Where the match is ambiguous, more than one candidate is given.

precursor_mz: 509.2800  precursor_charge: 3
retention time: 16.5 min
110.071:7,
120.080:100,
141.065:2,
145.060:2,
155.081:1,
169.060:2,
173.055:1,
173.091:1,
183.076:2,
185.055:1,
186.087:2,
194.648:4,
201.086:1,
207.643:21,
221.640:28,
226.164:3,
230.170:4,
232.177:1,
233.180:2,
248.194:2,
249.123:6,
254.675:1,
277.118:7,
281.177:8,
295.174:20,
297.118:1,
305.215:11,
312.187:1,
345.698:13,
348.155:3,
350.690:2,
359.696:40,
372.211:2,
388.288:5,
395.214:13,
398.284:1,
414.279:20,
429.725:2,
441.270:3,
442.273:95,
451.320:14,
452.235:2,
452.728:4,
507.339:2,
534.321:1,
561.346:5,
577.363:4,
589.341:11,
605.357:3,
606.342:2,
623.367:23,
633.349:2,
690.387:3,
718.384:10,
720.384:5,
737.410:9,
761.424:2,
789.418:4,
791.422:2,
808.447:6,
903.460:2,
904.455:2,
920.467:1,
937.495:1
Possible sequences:
- [TMTpro]-HFEANN[Deamidated]GK[TMTpro] [0.95]
Theoretical neutral mass: 1524.8182 Da; Intensity explained: 84%; Bond coverage: 7 of 7; Protein's organism: Homo sapiens; Neutral mass: 1524.818 Da; Residues the ladder does not order: none
Peak annotations:
110.071:7 "imm. H",
120.080:100 "imm. F",
141.065:2 "unknown",
145.060:2 "internal-N[Deamidated]G-CO",
155.081:1 "unknown",
169.060:2 "unknown",
173.055:1 "internal-N[Deamidated]G",
173.091:1 "internal-EA-CO",
183.076:2 "internal-EA-H2O",
185.055:1 "unknown",
186.087:2 "internal-AN",
194.648:4 "unknown",
201.086:1 "internal-EA",
207.643:21 "unknown",
221.640:28 "b1²⁺",
226.164:3 "y1²⁺",
230.170:4 "unknown",
232.177:1 "unknown",
233.180:2 "unknown",
248.194:2 "unknown",
249.123:6 "internal-FE-CO",
254.675:1 "y2²⁺",
277.118:7 "internal-FE",
281.177:8 "unknown",
295.174:20 "b2²⁺",
297.118:1 "unknown",
305.215:11 "intact tag",
312.187:1 "y3²⁺",
345.698:13 "unknown",
348.155:3 "internal-FEA",
350.690:2 "b3-H2O²⁺",
359.696:40 "b3²⁺",
372.211:2 "unknown",
388.288:5 "unknown",
395.214:13 "b4²⁺",
398.284:1 "unknown",
414.279:20 "a1",
429.725:2 "unknown",
441.270:3 "unknown",
442.273:95 "b1",
451.320:14 "y1",
452.235:2 "b5²⁺",
452.728:4 "unknown",
507.339:2 "unknown",
534.321:1 "unknown",
561.346:5 "a2",
577.363:4 "unknown",
589.341:11 "b2",
605.357:3 "y3-H2O",
606.342:2 "y3-NH3",
623.367:23 "y3",
633.349:2 "unknown",
690.387:3 "a3",
718.384:10 "b3",
720.384:5 "y4-NH3",
737.410:9 "y4",
761.424:2 "a4",
789.418:4 "b4",
791.422:2 "y5-NH3",
808.447:6 "y5",
903.460:2 "b5",
904.455:2 "unknown",
920.467:1 "y6-NH3",
937.495:1 "y6"

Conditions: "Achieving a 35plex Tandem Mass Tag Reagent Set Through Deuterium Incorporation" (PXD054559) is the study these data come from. The origin of the sample is Homo sapiens. Conditions of this sample: material: cells. The protease here was trypsin. Method used for fragmentation: HCD.